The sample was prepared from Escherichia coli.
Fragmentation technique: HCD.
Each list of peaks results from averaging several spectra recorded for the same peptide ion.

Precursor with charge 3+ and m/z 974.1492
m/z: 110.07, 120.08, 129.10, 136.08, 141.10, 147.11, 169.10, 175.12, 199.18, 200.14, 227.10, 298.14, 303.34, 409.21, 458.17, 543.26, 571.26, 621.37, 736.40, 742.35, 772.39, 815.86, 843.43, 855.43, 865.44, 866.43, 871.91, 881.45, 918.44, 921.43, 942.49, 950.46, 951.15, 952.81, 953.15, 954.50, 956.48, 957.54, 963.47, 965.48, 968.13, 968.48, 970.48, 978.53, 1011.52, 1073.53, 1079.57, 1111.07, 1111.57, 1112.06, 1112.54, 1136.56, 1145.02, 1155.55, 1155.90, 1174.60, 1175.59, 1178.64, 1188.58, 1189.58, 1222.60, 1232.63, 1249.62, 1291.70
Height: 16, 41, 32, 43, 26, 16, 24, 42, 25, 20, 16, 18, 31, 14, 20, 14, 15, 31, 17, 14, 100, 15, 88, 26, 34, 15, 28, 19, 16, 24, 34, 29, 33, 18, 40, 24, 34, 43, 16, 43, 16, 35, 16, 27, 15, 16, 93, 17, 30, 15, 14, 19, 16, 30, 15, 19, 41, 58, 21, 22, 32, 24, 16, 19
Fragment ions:
m/z 175.12: y1
m/z 409.21: y3
m/z 621.37: y5
m/z 736.40: y6
m/z 865.44: y7
m/z 978.53: y8
m/z 1079.57: y9
m/z 1178.64: y10
m/z 1291.70: y11
m/z 1111.07: y19++
m/z 1175.59: y20++
m/z 950.46: y24+++
m/z 169.10: b2
m/z 298.14: b3
m/z 458.17: b4
m/z 571.26: b5
m/z 871.91: b15++
m/z 921.43: b16++
m/z 141.10: a2
m/z 543.26: a5
m/z 952.81: parent-CH4SO+++
m/z 968.13: parent-H2O+++
m/z 968.48: parent-NH3+++
m/z 227.10: PE internal
m/z 110.07: imm H
m/z 120.08: imm F
m/z 136.08: imm Y
m/z 866.43: y7 13C
m/z 953.15: parent-CH4SO+++ 13C
m/z 1111.57: y19++ 13C
m/z 1112.06: y19++ 13C2
Peptide: APEC[+57.0215]IEFANKHNM[+15.9949]ALVTIEDLVAYR
Certainty: very strong
Modified residues: carbamidomethylation on C4 and oxidation on M13
Elemental formula: C128H202N34O40S2
Calculated mass: 2919.4259 Da
Matched intensity: 49%
Bond coverage: 15 of 24
From protein: 3,4-dihydroxy-2-butanone 4-phosphate synthase (ribB, P0A7J0)
Residues: 185-209
Residues whose order the peaks leave open: F7-A14, L21-V22, A23-Y24